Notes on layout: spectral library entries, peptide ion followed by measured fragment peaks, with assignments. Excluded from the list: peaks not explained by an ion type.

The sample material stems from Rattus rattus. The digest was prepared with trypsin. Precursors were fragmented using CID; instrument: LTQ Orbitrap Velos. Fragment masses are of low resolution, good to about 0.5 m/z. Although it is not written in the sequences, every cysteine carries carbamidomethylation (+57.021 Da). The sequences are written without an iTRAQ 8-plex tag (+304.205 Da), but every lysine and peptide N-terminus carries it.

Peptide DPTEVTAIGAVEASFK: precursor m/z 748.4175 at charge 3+
mass=630.63, height=999 <b10++>
mass=595.04, height=936 <b9++>
mass=685.54, height=763 <y3+>
mass=598.47, height=752 <y2+>
mass=451.45, height=628 <y1+>
mass=780.25, height=535 <b13++>
mass=885.61, height=479 <y5+>
mass=679.95, height=436 <b11++>
mass=1131.67, height=397 <b8+>
mass=756.61, height=350 <y4+>
mass=823.81, height=281 <b14++>
mass=1018.61, height=277 <b7+>
mass=814.74, height=257 <b14-H2O++>
mass=566.29, height=251 <b8++>
mass=1132.64, height=206 <b8+ isotope>
mass=846.50, height=205 <b5+>
mass=599.46, height=201 <y2+ isotope>
mass=686.56, height=197 <y3+ isotope>
mass=420.38, height=196 <b1+>
mass=667.52, height=163 <y3-H2O+>
mass=886.64, height=149 <y5+ isotope>
mass=757.59, height=144 <y4+ isotope>
mass=452.41, height=143 <y1+ isotope>
mass=984.66, height=130 <y6+>
mass=1259.68, height=129 <b10+>
mass=867.60, height=104 <y5-H2O+>
mass=580.49, height=98 <y2-H2O+>
mass=1358.75, height=90 <b11+>
mass=1112.66, height=86 <y8+>
mass=1019.63, height=83 <b7+ isotope>
mass=947.58, height=81 <b6+>
mass=1260.67, height=69 <b10+ isotope>
mass=985.67, height=60 <y6+ isotope>
ID confidence: 99%

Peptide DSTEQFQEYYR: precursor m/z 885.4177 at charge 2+
mass=1350.56, height=999 <y10+>
mass=420.31, height=777 <b1+>
mass=1351.57, height=697 <y10+ isotope>
mass=1033.56, height=340 <y7+>
mass=501.28, height=245 <y3+>
mass=1269.59, height=241 <b8+>
mass=905.51, height=226 <y6+>
mass=737.43, height=220 <b4+>
mass=1263.57, height=203 <y9+>
mass=1162.58, height=175 <y8+>
mass=1034.56, height=166 <y7+ isotope>
mass=1012.56, height=165 <b6+>
mass=758.40, height=142 <y5+>
mass=1140.59, height=133 <b7+>
mass=1270.62, height=116 <b8+ isotope>
mass=1264.54, height=107 <y9+ isotope>
mass=630.34, height=104 <y4+>
mass=1163.55, height=95 <y8+ isotope>
mass=906.51, height=91 <y6+ isotope>
mass=1016.59, height=87 <y7-NH3+>
mass=421.31, height=87 <b1+ isotope>
mass=1432.64, height=81 <b9+>
mass=1332.59, height=81 <y10-H2O+>
mass=608.35, height=79 <b3+>
mass=719.42, height=73 <b4-H2O+>
mass=1141.57, height=70 <b7+ isotope>
mass=590.38, height=69 <b3-H2O+>
mass=1595.68, height=67 <b10+>
mass=1015.60, height=62 <y7-H2O+>
mass=1013.59, height=54 <b6+ isotope>
mass=709.44, height=53 <a4+>
mass=1596.65, height=53 <b10+ isotope>
mass=484.24, height=53 <y3-NH3+>
mass=1433.66, height=52 <b9+ isotope>
mass=502.28, height=51 <y3+ isotope>
mass=847.52, height=51 <b5-H2O+>
mass=738.50, height=50 <b4+ isotope>
mass=321.25, height=47 <y2-NH3+>
ID confidence: 99%

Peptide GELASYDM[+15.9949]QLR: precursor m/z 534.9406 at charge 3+
mass=678.38, height=999 <y5+>
mass=491.34, height=825 <b2+>
mass=604.40, height=805 <b3+>
mass=675.42, height=760 <b4+>
mass=715.08, height=691 <b10++>
mass=464.74, height=464 <y7++>
mass=928.48, height=373 <y7+>
mass=744.46, height=367 <b5-H2O+>
mass=421.38, height=362 <y6++>
mass=679.39, height=301 <y5+ isotope>
mass=762.48, height=296 <b5+>
mass=841.46, height=285 <y6+>
mass=500.38, height=279 <y8++>
mass=563.29, height=259 <y4+>
mass=658.50, height=249 <b9++>
mass=372.85, height=186 <b5-H2O++>
mass=676.43, height=177 <b4+ isotope>
mass=605.37, height=167 <b3+ isotope>
mass=175.10, height=145 <y1+>
mass=416.35, height=145 <y3+>
mass=288.31, height=142 <y2+>
mass=649.54, height=140 <b9-H2O++>
mass=381.74, height=137 <b5++>
mass=929.46, height=130 <y7+ isotope>
mass=842.45, height=111 <y6+ isotope>
mass=745.56, height=110 <b5-H2O+ isotope>
mass=594.42, height=98 <b8++>
mass=564.34, height=96 <y4+ isotope>
mass=492.32, height=94 <b2+ isotope>
mass=763.47, height=78 <b5+ isotope>
mass=981.49, height=73 <y8-H2O+>
mass=925.59, height=65 <b6+>
mass=339.88, height=63 <y5++>
mass=999.49, height=55 <y8+>
mass=661.41, height=55 <y5-NH3+>
ID confidence: 99%

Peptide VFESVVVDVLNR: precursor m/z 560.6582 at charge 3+
mass=483.40, height=999 <b6++ or y4-H2O+>
mass=616.36, height=798 <y5+>
mass=696.57, height=774 <b10++>
mass=640.04, height=714 <b9++>
mass=715.49, height=713 <y6+>
mass=532.87, height=548 <b7++>
mass=866.56, height=513 <b5+>
mass=814.55, height=512 <y7+>
mass=289.21, height=476 <y2+>
mass=402.33, height=460 <y3+>
mass=965.60, height=306 <b6+>
mass=433.90, height=244 <b5++>
mass=590.45, height=235 <b8++>
mass=749.51, height=234 <b4-H2O+>
mass=716.48, height=202 <y6+ isotope>
mass=815.54, height=193 <y7+ isotope>
mass=617.44, height=178 <y5+ isotope>
mass=867.60, height=162 <b5+ isotope>
mass=404.41, height=152 <b1+>
mass=767.51, height=137 <b4+>
mass=407.92, height=128 <y7++>
mass=403.33, height=123 <y3+ isotope>
mass=698.44, height=105 <y6-NH3+>
mass=680.46, height=94 <b3+>
mass=272.27, height=93 <y2-NH3+>
mass=1179.70, height=89 <b8+>
mass=750.56, height=86 <b4-H2O+ isotope>
mass=358.40, height=83 <y6++>
mass=796.56, height=81 <y7-H2O+>
mass=598.48, height=79 <y5-H2O+>
mass=966.69, height=66 <b6+ isotope>
mass=1180.76, height=55 <b8+ isotope>
mass=175.15, height=43 <y1+>
mass=753.74, height=38 <b11++>
mass=768.52, height=38 <b4+ isotope>
mass=405.43, height=33 <b1+ isotope>
mass=848.57, height=28 <b5-H2O+>
ID confidence: 99%